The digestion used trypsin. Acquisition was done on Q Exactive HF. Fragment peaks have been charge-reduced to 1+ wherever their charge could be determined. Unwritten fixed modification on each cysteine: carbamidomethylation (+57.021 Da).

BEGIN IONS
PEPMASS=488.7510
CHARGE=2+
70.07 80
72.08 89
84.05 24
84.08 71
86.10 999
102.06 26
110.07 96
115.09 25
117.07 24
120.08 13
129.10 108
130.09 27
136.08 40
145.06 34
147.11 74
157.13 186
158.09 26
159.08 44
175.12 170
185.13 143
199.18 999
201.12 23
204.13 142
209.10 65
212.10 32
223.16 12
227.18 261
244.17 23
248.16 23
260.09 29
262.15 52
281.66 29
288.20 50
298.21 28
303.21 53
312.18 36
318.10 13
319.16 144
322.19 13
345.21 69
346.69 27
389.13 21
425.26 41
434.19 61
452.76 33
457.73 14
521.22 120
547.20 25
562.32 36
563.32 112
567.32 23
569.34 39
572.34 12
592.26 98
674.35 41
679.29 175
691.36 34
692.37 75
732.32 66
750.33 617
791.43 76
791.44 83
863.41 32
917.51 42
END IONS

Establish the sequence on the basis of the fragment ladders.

Since the precursor at m/z 488.7510 has charge 2+, its neutral mass is 975.487 Da.

For the y series, read from the C-terminus and start from water plus a proton (19.018):
y1 147.11: +128.09 = K
y2 204.13: +57.02 = G
y3 319.16: +115.03 = D
y4 434.19: +115.03 = D
y5 521.22: +87.03 = S
y6 592.26: +71.04 = A
y7 679.29: +87.03 = S
y8 750.33: +71.04 = A
y9 863.41: +113.08 = L/I
How far from the last y ion to MH+? 113.08 = L/I

b series (read from the N-terminus; start 1.007, a proton):
b2 227.18: +226.17 = possibly L/I + L/I
b3 298.21: +71.03 = A

The matching peptide is LIASASDDGK; 975.487 Da is its calculated mass. The steps do not tell L from I, so the letters chosen there are not shown by the ladders.

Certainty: confident, 99%
Ion assignments: {"immonium K-NH3": 84.08, "immonium L/I": 86.10, "y1-H2O": 129.10, "y1-NH3": 130.09, "y1": 147.11, "int IA-CO": 157.13, "int AS": 159.08, "int IA": 185.13, "a2": 199.18, "y2": 204.13, "b2": 227.18, "b3": 298.21, "int SDD": 318.10, "y3": 319.16, "int ASDD": 389.13, "y4": 434.19, "y5": 521.22, "y6": 592.26, "y7": 679.29, "y8-H2O": 732.32, "y8": 750.33, "y9": 863.41}